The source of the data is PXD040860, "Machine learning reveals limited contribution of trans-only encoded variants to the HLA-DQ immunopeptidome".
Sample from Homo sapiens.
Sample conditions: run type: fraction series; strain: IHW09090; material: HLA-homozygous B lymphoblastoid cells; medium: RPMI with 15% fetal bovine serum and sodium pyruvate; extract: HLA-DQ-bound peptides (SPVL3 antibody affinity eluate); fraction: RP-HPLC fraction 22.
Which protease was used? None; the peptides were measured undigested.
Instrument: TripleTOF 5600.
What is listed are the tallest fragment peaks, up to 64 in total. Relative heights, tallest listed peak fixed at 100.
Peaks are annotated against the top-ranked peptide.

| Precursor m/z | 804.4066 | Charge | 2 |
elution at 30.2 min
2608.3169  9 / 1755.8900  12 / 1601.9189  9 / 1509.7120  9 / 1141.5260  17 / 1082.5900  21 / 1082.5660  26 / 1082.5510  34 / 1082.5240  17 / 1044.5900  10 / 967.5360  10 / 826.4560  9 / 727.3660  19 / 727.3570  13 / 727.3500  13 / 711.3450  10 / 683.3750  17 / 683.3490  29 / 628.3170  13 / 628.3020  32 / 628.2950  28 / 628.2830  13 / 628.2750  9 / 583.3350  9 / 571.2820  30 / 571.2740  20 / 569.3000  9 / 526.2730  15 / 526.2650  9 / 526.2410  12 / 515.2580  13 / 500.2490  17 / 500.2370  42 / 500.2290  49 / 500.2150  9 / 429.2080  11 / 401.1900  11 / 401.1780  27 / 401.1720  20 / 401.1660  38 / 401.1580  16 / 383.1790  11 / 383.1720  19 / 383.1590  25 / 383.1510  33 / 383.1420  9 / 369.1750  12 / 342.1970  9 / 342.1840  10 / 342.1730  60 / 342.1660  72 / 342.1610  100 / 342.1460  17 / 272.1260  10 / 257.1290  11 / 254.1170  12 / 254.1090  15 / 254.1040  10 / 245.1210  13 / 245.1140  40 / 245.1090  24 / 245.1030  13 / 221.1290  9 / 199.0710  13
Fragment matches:
- y2, 245.1140
- y3, 342.1660
- b3, 272.1260
- b4, 401.1660
- b5, 500.2370
- b6, 571.2740
- b7, 628.2950
- b8, 727.3660
- b12, 1082.5510
- b3-18, 254.1170
- b4-18, 383.1590
Candidates:
1. [+42.0106]-AASEVAGVVANAPSPPE (confidence 90%)
Elemental formula: C69H110N18O26; Calculated monoisotopic mass: 1606.7839 Da; Mass error: +9.2 ppm; Cleavages seen: 9 of 16; Source protein: RING finger protein 214 (RNF214, Q8ND24); Protein positions: 2-18; Precursor neutral mass: 1606.799 Da; Residues whose order the peaks leave open: A1-S3, V9-A12, P13-S14, P16-E17